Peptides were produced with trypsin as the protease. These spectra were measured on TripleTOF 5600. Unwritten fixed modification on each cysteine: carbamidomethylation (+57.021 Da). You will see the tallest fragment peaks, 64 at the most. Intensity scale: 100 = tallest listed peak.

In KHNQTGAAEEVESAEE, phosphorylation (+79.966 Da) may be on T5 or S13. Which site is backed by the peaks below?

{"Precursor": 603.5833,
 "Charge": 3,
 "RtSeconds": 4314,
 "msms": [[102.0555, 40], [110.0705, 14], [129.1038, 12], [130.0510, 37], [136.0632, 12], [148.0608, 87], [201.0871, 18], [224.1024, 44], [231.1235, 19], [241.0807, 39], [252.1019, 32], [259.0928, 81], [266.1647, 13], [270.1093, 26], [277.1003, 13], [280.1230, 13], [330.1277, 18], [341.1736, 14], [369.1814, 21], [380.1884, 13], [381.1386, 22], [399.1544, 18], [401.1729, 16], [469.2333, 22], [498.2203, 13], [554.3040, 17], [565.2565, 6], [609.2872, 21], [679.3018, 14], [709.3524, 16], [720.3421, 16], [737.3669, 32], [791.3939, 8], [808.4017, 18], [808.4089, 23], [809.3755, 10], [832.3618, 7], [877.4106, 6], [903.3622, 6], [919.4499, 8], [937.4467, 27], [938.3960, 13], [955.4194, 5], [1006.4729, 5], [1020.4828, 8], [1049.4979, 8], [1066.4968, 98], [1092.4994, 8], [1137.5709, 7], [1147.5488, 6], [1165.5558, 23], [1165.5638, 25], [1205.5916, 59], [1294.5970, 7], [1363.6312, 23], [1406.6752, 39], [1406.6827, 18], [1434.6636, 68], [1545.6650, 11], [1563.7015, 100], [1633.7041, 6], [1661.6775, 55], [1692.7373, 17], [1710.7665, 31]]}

Position of the modification: S13. Written out: KHNQTGAAEEVES[+79.9663]AEE. A modification at S13 accounts for b7 at 737.3669, b9 at 937.4467 and b10 at 1066.4968, whereas one at T5 does not.

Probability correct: 99%
Labelled peaks:
  1563.70 b15-H3PO4
  1066.50 b10
  148.06 y1
  259.09 y2-H2O
  1434.66 b14-H3PO4
  1661.68 b15
  102.06 immonium E
  130.05 y1-H2O
  737.37 b7
  937.45 b9
  1165.56 b11
  1363.63 b13-H3PO4
  808.41 b8
  469.23 b9++
  369.18 b7++
  330.13 y3-H2O
  201.09 int(AE)
  720.34 b7-NH3
  110.07 immonium H
  266.16 b2
  277.10 y2
  919.45 b9-H2O
  791.39 b8-NH3
  1294.60 b12
  1147.55 b11-H2O
  903.36 y8-H3PO4